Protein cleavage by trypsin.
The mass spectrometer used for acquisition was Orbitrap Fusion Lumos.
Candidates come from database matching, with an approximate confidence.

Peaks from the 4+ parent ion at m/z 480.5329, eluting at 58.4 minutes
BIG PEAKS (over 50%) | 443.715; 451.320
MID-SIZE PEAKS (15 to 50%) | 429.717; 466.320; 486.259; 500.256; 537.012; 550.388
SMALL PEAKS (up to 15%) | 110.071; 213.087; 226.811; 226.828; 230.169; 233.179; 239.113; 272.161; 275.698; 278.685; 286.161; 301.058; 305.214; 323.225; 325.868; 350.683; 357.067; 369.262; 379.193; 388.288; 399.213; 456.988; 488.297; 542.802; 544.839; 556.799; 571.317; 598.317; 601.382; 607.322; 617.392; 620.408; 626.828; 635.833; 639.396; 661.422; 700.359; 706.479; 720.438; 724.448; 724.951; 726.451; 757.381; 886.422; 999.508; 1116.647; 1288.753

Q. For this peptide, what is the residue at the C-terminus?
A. Lysine, K.

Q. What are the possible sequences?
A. [+304.2071]-EHEGEIITGVVK[+304.2071]
Reliability: almost certain, 99%

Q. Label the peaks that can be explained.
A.
mz,ion
451.320,y1+
550.388,y2+
275.698,y2++
706.479,y4+
571.317,b2+
286.161,b2++
700.359,b3+
350.683,b3++
757.381,b4+
379.193,b4++
886.422,b5+
443.715,b5++
999.508,b6+
500.256,b6++
556.799,b7++
607.322,b8++
635.833,b9++
601.382,y9-H2O++
598.317,b8-H2O++
626.828,b9-H2O++
272.161,int. ITG
110.071,imm. H
305.214,intact tag

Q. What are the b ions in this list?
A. b2, b3, b4, b5, b6, b7, b8 and b9.

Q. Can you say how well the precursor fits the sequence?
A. Compared with the calculated m/z (480.5328), the error amounts to +0.2 ppm.